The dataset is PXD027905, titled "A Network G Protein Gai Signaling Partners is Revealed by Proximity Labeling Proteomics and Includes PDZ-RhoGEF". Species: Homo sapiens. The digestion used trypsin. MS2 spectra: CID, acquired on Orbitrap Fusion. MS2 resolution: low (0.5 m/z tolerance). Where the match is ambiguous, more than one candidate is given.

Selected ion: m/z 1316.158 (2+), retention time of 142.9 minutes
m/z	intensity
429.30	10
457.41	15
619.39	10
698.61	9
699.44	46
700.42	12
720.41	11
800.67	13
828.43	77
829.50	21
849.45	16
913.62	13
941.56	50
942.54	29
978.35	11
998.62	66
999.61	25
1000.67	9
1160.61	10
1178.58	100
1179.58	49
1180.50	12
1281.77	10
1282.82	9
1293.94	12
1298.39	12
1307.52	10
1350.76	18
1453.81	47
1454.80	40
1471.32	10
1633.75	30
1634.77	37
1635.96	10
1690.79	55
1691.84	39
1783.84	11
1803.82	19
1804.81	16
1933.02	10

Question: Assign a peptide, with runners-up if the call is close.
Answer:
1. [+229.1629]-AGVLEELGPWGDSLEETGAATGSR (high, 99%)

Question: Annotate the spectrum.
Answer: 1178.58 (y12), 828.43 (b6), 998.62 (b8), 1690.79 (y17), 941.56 (b7), 1179.58 (y12 iso1), 1453.81 (b12), 699.44 (b5), 1454.80 (b12 iso1), 1691.84 (y17 iso1), 1634.77 (y16 iso1), 1633.75 (y16), 942.54 (b7 iso1), 999.61 (b8 iso1), 829.50 (b6 iso1), 1803.82 (y18), 1350.76 (y14), 849.45 (y9), 1804.81 (y18 iso1), 457.41 (b3), 913.62 (a7), 700.42 (b5 iso1), 720.41 (y8), 978.35 (y10), 1933.02 (y19), 429.30 (a3), 619.39 (y7), 1160.61 (y12-H2O), 1281.77 (b10), 1282.82 (b10 iso1)

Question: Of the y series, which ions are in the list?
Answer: y7, y8, y9, y10, y12, y14, y16, y17, y18 and y19.

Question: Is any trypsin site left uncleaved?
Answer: No missed sites.

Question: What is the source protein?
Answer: Protein AHNAK2 (AHNAK2, Q8IVF2), residues 353 to 376.

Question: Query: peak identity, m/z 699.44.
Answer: At m/z 699.44: b5, corresponding to the first 5 residues (AGVLE), charge 1+.